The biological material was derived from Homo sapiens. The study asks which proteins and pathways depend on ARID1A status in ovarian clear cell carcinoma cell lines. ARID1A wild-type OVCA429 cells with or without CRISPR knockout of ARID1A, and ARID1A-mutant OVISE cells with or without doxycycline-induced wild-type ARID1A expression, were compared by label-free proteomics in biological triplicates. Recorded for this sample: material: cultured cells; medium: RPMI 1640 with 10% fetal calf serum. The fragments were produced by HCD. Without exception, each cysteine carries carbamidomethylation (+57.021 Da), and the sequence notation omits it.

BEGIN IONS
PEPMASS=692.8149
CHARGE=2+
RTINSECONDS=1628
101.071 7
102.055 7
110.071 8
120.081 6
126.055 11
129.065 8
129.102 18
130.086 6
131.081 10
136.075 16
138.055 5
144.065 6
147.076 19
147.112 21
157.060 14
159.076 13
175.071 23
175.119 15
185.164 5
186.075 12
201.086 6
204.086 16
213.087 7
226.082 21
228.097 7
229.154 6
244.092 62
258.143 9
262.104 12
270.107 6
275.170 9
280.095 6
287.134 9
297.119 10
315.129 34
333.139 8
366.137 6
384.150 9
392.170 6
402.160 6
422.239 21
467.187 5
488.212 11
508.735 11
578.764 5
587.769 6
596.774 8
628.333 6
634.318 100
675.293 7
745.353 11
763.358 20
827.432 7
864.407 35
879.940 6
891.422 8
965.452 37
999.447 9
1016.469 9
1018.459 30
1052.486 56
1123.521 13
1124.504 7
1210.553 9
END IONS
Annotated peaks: 147.11 = y1 | 275.17 = y2 | 422.24 = y3 | 634.32 = y5 | 763.36 = y6 | 864.41 = y7 | 965.45 = y8 | 1052.49 = y9 | 1123.52 = y10 | 1210.55 = y11 | 175.07 = b2 | 262.10 = b3 | 333.14 = b4 | 129.10 = y1-H2O | 130.09 = y1-NH3 | 258.14 = y2-NH3 | 745.35 = y6-H2O | 596.77 = y11-H2O++ | 157.06 = b2-H2O | 244.09 = b3-H2O | 315.13 = b4-H2O | 402.16 = b5-H2O | 147.08 = a2 | 131.08 = int SA-CO | 159.08 = int SA | 213.09 = int PD | 488.21 = int PDFQ | 101.07 = Q immonium | 102.06 = E immonium | 120.08 = F immonium
Possible peptides: {"SSSASTTEPDFQK": 0.99}
Modified residues: none; Molecular formula: C57H89N15O25; Theoretical neutral mass: 1383.6154 Da; Intensity explained: 66%; Source protein: Leucine-rich PPR motif-containing protein, mitochondrial (LRPPRC, P42704); Position in protein: 1025-1037; Taxon: Homo sapiens; Neutral mass: 1383.615 Da